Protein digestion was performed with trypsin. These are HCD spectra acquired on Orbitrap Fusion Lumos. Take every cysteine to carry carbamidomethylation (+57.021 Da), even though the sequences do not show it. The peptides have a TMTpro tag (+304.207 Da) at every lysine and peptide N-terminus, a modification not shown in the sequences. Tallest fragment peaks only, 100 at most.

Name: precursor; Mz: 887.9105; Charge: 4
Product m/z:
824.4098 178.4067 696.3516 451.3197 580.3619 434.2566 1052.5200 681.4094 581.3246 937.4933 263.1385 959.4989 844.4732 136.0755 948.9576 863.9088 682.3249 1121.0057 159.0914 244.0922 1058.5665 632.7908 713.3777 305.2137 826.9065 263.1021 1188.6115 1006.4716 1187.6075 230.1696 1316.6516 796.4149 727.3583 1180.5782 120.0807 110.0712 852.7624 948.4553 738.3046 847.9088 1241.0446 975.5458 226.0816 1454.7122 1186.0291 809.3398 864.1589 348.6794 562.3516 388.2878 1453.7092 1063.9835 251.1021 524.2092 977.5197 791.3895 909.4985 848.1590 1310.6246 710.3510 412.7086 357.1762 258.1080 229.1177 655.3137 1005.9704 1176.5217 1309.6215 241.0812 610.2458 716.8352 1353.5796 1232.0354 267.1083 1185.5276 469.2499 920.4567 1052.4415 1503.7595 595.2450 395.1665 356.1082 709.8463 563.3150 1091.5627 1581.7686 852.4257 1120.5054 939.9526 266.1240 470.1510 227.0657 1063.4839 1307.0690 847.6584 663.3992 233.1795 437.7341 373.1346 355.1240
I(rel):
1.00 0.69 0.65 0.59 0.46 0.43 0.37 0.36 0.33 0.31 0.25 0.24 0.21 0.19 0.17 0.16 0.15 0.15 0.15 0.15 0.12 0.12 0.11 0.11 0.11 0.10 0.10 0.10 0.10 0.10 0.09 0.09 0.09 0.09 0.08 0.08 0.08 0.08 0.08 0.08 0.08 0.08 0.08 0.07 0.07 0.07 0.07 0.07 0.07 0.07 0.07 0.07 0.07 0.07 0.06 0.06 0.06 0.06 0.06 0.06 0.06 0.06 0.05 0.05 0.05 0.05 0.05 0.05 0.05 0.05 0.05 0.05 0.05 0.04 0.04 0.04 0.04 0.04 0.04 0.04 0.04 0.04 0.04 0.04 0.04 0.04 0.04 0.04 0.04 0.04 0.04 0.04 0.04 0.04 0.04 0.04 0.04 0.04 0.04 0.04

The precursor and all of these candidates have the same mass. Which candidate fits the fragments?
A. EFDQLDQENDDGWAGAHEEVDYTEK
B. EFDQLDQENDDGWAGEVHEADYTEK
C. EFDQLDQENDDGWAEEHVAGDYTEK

A, i.e. EFDQLDQENDDGWAGAHEEVDYTEK. b and y ions that find a matching peak: 25 for A, 20 for B and 20 for C.

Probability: 99%
Assigned peaks: H immonium = 110.07, F immonium = 120.08, Y immonium = 136.08, W immonium = 159.09, int(LD) = 229.12, int(DQ) = 244.09, int(QE) = 258.11, int(FD) = 263.10, int(GAH) = 266.12, int(HE) = 267.11, whole tag = 305.21, int(DQE-H2O) = 355.12, int(DQL) = 357.18, int(DQE) = 373.13, int(GAHE) = 395.17, b_1 = 434.26, y_1 = 451.32, y_2-H2O = 562.35, b_2-H2O = 563.32, y_2 = 580.36, b_2 = 581.32, y_3-H2O = 663.40, y_3 = 681.41, b_3 = 696.35, y_9++ = 727.36, y_11++ = 791.39, a_4 = 796.41, b_4 = 824.41, y_12++ = 826.91, y_4 = 844.47, a_5 = 909.50, b_5 = 937.49, y_14-NH3++ = 939.95, y_14++ = 948.46, y_14++ isotope = 948.96, y_5 = 959.50, y_15++ = 1005.97, y_15++ isotope = 1006.47, b_6 = 1052.52, y_6 = 1058.57, y_16++ = 1063.48, y_16++ isotope = 1063.98, y_17++ = 1120.51, y_18-NH3++ = 1176.52, b_7 = 1180.58, y_7 = 1187.61, y_7 isotope = 1188.61, b_8 = 1309.62, b_8 isotope = 1310.62, y_8 = 1316.65, y_9 = 1453.71, y_9 isotope = 1454.71, y_11 = 1581.77